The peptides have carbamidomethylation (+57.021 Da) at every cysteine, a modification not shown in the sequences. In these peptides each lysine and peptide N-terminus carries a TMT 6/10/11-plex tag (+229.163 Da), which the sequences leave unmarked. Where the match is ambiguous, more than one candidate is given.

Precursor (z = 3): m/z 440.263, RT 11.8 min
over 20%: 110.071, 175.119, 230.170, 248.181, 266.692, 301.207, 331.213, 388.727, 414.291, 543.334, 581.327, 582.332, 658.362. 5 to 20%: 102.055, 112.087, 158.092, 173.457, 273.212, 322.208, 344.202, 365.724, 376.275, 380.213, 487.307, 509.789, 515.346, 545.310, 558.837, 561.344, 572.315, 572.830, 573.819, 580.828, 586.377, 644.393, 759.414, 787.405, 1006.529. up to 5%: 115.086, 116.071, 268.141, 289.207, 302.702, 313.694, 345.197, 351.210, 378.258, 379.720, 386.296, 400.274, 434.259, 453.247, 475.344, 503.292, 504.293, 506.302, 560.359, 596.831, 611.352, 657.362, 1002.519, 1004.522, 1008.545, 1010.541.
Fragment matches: y(1) (175.119); y(2)++ (266.692); y(3)++ (331.213); y(4)++ (388.727); y(5)++ (453.247); y(6)++ (509.789); b(1) (301.207); b(2) (414.291); b(3) (543.334); b(4) (658.362); b(5) (787.405); b(6)++ (572.830); y(1)-NH3 (158.092); y(3)-NH3 (644.393); y(3)-H2O++ (322.208); y(4)-NH3 (759.414); y(4)-H2O++ (379.720); y(4)-NH3++ (380.213); a(1) (273.212); a(2) (386.296); precursor-H2O+++ (434.259); int. EK (487.307); immonium E (102.055); immonium R-NH3 (112.087); tag ion (230.170)
Best hit: AIEDEKR - 99%
PTMs: only the fixed ones
Elemental formula: C51[13C]8H101N13[15N]2O18
Order taken from the database: none

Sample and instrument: The sample is from Homo sapiens. Sample conditions: material: sperm from semen; clinical group: normal. Proteins were subjected to digestion with trypsin. Tandem mass spectra were obtained on Orbitrap Fusion by means of HCD fragmentation.